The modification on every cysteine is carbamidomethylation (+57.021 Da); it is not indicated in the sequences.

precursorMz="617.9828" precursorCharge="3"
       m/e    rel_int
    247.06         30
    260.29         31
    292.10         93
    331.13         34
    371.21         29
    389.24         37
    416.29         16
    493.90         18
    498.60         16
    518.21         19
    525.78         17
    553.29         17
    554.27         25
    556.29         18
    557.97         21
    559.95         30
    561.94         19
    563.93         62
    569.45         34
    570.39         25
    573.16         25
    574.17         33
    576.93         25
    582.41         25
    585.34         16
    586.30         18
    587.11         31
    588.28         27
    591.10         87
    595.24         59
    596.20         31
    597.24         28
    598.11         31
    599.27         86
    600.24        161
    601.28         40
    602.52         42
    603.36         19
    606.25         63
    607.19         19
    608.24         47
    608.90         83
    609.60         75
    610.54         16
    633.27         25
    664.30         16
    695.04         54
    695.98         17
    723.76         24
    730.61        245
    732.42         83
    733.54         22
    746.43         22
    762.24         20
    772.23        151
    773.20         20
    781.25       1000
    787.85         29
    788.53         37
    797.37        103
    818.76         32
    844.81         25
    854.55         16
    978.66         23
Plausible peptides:
  YKTAAENAEKIEDELK: very strong
Elemental formula: C80H130N20O30
Monoisotopic mass: 1850.9262 Da
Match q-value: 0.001
Protein match: Leucine-rich repeat flightless-interacting protein 2 (Lrrfip2, Q91WK0)
Organism: Mus musculus
Neutral mass: 1850.927 Da
Order taken from the database: Y1-K2, A5-K10, E12-D13, L15-K16
Fragment annotation: y2 at 260.29; b2 at 292.10; y3-H2O at 371.21; y3 at 389.24; y5 at 633.27; y12++ at 695.04; y13++ at 730.61; b13++ at 732.42; y6 at 746.43; y14-H2O++ or y14-NH3++ at 772.23; y14++ at 781.25; b14++ at 797.37

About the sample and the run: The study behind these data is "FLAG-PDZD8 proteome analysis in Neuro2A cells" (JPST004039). Taxon: Mus musculus. Sample details: strain: Neuro2A; material: cells; extract: anti-FLAG immunoprecipitate. For digestion, trypsin was used. Run on LTQ Orbitrap. Fragment tolerance: 0.5 m/z.